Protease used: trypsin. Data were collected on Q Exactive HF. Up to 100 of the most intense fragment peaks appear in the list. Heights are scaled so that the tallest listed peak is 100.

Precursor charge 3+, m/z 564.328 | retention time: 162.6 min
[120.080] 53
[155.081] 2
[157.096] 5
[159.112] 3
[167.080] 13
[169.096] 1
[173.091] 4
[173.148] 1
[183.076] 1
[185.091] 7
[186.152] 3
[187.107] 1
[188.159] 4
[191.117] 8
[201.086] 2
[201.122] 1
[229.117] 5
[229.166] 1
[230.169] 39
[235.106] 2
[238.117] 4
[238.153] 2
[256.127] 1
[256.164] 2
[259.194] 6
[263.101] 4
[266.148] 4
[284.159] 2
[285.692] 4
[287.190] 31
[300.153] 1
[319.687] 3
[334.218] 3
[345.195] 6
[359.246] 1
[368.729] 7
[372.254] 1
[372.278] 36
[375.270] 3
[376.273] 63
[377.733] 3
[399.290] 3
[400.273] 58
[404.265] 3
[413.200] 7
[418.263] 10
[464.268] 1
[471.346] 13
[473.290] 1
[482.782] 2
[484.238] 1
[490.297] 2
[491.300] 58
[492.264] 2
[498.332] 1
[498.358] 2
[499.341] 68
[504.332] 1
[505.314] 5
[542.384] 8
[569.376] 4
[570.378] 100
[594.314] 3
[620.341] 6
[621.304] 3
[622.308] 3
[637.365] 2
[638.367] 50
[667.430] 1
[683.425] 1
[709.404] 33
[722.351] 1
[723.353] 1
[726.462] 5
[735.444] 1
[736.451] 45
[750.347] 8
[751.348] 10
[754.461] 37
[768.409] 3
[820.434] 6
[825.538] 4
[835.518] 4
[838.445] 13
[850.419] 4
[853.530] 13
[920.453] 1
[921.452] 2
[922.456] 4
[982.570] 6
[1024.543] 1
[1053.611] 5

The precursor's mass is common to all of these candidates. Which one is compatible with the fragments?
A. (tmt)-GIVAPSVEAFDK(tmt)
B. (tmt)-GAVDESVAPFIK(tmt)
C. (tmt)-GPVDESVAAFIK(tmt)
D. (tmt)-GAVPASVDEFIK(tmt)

Pick A, (tmt)-GIVAPSVEAFDK(tmt). The number of matched b and y ions is 16 for A, 2 for B, 2 for C and 2 for D.

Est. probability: 0.99
Annotated peaks: 570.378 (b4) | 499.341 (b3) | 376.273 (y1) | 400.273 (b2) | 491.300 (y2) | 120.080 (imm F) | 638.367 (y3) | 736.451 (b6-H2O) | 230.169 (intact tag) | 754.461 (b6) | 372.278 (a2) | 709.404 (y4) | 287.190 (b1) | 167.080 (internal PS-H2O) | 471.346 (a3) | 838.445 (y5) | 853.530 (b7) | 542.384 (a4) | 413.200 (internal PSVE) | 185.091 (internal PS) | 982.570 (b8) | 820.434 (y5-H2O) | 259.194 (a1) | 229.117 (internal VE) | 726.462 (a6) | 1053.611 (b9) | 157.096 (internal PS-CO) | 266.148 (internal PSV-H2O) | 173.091 (internal EA-CO) | 238.117 (internal APS-H2O) | 825.538 (a7) | 835.518 (b7-H2O) | 263.101 (internal FD) | 319.687 (y3 2+) | 159.112 (internal SV-CO) | 201.086 (internal EA) | 284.159 (internal PSV) | 235.106 (internal FD-CO) | 667.430 (b5) | 201.122 (internal VE-CO) | 484.238 (internal PSVEA) | 256.127 (internal APS) | 473.290 (y2-H2O) | 359.246 (y1-NH3) | 1024.543 (y7) | 187.107 (internal SV) | 300.153 (internal VEA) | 169.096 (internal AP) | 183.076 (internal EA-H2O)